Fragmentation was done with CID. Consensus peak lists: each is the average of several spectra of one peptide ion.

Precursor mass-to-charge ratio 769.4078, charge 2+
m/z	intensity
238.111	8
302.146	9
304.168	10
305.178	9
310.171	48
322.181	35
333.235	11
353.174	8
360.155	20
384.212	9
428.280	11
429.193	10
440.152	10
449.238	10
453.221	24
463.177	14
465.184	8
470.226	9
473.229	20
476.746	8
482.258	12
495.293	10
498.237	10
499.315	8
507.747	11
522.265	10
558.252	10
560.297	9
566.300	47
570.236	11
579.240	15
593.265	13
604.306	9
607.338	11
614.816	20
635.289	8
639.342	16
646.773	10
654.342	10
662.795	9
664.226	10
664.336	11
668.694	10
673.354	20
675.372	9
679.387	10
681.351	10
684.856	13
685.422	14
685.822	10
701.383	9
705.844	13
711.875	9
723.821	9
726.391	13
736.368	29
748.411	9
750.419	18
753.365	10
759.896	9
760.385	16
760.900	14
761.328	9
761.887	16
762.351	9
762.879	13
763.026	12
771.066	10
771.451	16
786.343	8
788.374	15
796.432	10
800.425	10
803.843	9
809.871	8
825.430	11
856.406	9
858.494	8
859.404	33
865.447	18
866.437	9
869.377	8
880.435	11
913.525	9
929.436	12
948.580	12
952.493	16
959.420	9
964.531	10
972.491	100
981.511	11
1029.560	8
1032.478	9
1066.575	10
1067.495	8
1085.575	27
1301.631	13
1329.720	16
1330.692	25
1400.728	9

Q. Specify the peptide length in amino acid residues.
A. The peptide has 13 residues.

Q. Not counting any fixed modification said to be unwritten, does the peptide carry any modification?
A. No modification to report.

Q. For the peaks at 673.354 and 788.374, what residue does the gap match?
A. Spacing 115.020 -> aspartate (D), residue mass 115.027.

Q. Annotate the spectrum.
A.
304.17 → b3-H2O
310.17 → y2
322.18 → b3
453.22 → b4
473.23 → y3
476.75 → b9++
566.30 → b5
614.82 → b11++
673.35 → y5
679.39 → b6
750.42 → b7
760.39 → precursor-H2O++
760.90 → precursor-NH3++
788.37 → y6
859.40 → y7
865.45 → b8
866.44 → b8 M+1
952.49 → b9
972.49 → y8
1085.58 → y9
1329.72 → y11
1400.73 → y12

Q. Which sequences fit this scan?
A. HALMILADSLYYK
How sure: 0.99